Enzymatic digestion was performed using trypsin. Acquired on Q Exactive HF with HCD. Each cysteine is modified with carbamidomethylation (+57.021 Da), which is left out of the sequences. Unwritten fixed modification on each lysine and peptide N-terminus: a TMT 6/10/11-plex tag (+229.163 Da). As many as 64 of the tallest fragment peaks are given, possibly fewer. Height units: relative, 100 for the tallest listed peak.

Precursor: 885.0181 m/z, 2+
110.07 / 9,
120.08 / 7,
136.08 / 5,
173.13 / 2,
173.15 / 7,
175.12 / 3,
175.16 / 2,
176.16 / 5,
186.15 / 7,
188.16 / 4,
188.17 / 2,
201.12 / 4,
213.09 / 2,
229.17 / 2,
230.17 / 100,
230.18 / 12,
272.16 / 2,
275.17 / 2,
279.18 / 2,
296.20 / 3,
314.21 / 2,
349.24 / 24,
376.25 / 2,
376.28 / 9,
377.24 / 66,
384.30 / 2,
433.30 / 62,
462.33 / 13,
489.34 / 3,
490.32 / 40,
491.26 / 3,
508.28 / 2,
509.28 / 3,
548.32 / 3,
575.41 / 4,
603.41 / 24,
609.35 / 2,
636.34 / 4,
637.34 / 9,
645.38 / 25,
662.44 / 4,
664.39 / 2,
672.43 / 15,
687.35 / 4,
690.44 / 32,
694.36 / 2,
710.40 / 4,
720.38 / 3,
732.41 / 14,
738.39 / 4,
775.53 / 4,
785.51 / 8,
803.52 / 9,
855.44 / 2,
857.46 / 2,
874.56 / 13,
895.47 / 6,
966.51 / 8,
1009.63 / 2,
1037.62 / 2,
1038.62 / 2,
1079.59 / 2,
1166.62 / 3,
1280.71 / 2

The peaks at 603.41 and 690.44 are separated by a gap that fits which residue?
The observed gap, 87.03, agrees with the residue mass of serine (S), 87.03.

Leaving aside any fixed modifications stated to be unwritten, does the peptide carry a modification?
Nope.

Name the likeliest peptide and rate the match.
1) FILSIAYSPDGK - very high

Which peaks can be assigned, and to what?
imm F at 120.08, imm Y at 136.08, LS-CO internal at 173.13, LS internal at 201.12, PD internal at 213.09, cleaved tag at 230.17, SIA internal at 272.16, ILS-H2O internal at 296.20, ILS internal at 314.21, a1 at 349.24, y1 at 376.28, b1 at 377.24, y2 at 433.30, a2 at 462.33, b2 at 490.32, y3 at 548.32, a3 at 575.41, b3 at 603.41, y4 at 645.38, a4 at 662.44, b4-H2O at 672.43, b4 at 690.44, y5 at 732.41, a5 at 775.53, b5-H2O at 785.51, b5 at 803.52, b6 at 874.56, y6 at 895.47, y7 at 966.51, a7 at 1009.63, b7 at 1037.62, b7 13C at 1038.62, y8 at 1079.59, y9 at 1166.62

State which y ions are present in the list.
y1, y2, y3, y4, y5, y6, y7, y8 and y9.

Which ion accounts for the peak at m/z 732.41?
The ion at m/z 732.41 is y5, corresponding to the last 5 residues (SPDGK), charge 1+.

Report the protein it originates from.
Superkiller complex protein 8 (SKIC8, Q9GZS3), residues 150 to 161.